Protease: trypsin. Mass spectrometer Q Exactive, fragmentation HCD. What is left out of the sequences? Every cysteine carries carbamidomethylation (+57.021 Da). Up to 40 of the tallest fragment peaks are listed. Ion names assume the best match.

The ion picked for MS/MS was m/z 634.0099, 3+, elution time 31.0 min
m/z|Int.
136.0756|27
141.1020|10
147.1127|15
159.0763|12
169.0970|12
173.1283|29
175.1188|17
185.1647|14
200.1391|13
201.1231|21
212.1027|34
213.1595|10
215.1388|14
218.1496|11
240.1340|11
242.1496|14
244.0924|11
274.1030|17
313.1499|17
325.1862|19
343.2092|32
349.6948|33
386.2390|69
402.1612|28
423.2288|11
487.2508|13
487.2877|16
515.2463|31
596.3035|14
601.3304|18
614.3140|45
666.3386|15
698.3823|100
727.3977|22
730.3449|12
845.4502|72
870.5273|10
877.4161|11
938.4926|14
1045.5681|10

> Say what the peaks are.
141.10 = internal PA-CO; 147.11 = y1; 159.08 = b2; 169.10 = internal PA; 185.16 = internal IV-CO; 200.14 = y2-H2O; 201.12 = y2-NH3; 212.10 = internal PN; 213.16 = internal IV; 218.15 = y2; 240.13 = internal PAA; 242.15 = internal QI; 244.09 = internal DQ; 274.10 = b3; 313.15 = internal PNT; 349.69 = y7²⁺; 386.24 = y4; 402.16 = b4; 423.23 = y8²⁺; 487.25 = a5; 487.29 = y5; 515.25 = b5; 596.30 = b6-H2O; 601.33 = y6; 614.31 = b6; 698.38 = y7; 727.40 = b7; 845.45 = y8; 938.49 = b9-H2O; 1045.57 = y10

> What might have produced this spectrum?
- TGDQIVIQTVFPNTPAAK	confident, 99%